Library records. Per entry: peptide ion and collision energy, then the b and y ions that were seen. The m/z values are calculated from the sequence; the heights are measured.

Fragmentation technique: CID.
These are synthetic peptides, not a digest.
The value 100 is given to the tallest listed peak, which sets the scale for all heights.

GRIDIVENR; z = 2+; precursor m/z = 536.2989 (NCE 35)
* 175.119=9 <y1+>
* 214.130=9 <b2+>
* 289.162=88 <y2+>
* 327.214=3 <b3+>
* 418.204=9 <y3+>
* 442.241=78 <b4+>
* 507.788=2 <y8++>
* 517.273=20 <y4+>
* 555.325=14 <b5+>
* 630.357=78 <y5+>
* 654.393=25 <b6+>
* 745.384=22 <y6+>
* 783.436=100 <b7+>
* 858.468=22 <y7+>
* 897.479=14 <b8+>

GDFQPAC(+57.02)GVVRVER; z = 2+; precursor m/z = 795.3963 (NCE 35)
* 571.809=7 <y10++>
* 709.372=100 <y12++>
* 1142.610=2 <y10+>
* 1415.674=5 <b13+>

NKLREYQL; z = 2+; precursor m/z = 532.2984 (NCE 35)
* 243.145=21 <b2+>
* 260.160=6 <y2+>
* 321.190=5 <b5++>
* 354.687=3 <y5++>
* 356.229=15 <b3+>
* 402.722=8 <b6++>
* 411.229=17 <y6++>
* 423.224=8 <y3+>
* 466.751=100 <b7++>
* 475.277=67 <y7++>
* 512.330=10 <b4+>
* 641.373=19 <b5+>
* 708.367=42 <y5+>
* 804.436=39 <b6+>
* 821.452=90 <y6+>
* 932.495=6 <b7+>

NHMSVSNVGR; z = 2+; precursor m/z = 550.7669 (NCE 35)
* 232.140=2 <y2+>
* 252.109=52 <b2+>
* 383.150=32 <b3+>
* 445.252=6 <y4+>
* 470.182=8 <b4+>
* 493.745=28 <y9++>
* 532.284=28 <y5+>
* 569.250=4 <b5+>
* 631.352=18 <y6+>
* 718.384=84 <y7+>
* 849.425=100 <y8+>
* 869.393=4 <b8+>